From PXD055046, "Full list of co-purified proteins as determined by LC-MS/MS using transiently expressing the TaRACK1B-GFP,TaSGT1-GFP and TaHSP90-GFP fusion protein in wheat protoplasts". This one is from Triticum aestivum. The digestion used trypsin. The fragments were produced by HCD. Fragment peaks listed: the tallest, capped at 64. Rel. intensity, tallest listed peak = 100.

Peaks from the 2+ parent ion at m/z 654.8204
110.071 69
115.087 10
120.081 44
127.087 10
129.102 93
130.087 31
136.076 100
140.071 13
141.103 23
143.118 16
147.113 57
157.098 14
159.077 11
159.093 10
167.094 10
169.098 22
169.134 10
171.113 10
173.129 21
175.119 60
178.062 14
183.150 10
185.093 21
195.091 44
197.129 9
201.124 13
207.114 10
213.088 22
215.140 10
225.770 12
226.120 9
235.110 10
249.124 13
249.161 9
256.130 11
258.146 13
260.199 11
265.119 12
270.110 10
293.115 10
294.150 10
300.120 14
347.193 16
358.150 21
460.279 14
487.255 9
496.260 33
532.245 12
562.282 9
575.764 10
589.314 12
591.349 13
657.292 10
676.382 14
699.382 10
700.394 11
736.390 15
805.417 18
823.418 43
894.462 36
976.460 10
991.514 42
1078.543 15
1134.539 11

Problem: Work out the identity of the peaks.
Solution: 120.081 [imm F] | 129.102 [y1-H2O] | 130.087 [y1-NH3] | 147.113 [y1] | 213.088 [b2-H2O] | 256.130 [SPA internal] | 258.146 [y2-H2O] | 300.120 [b3-H2O] | 347.193 [y3] | 460.279 [y4] | 487.255 [y9-H2O 2+] | 496.260 [y9 2+] | 532.245 [PASFE internal] | 736.390 [y6] | 805.417 [y7-H2O] | 823.418 [y7] | 894.462 [y8] | 991.514 [y9] | 1078.543 [y10]

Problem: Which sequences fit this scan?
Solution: ETSPASFELAEK
Chance of being right: 99%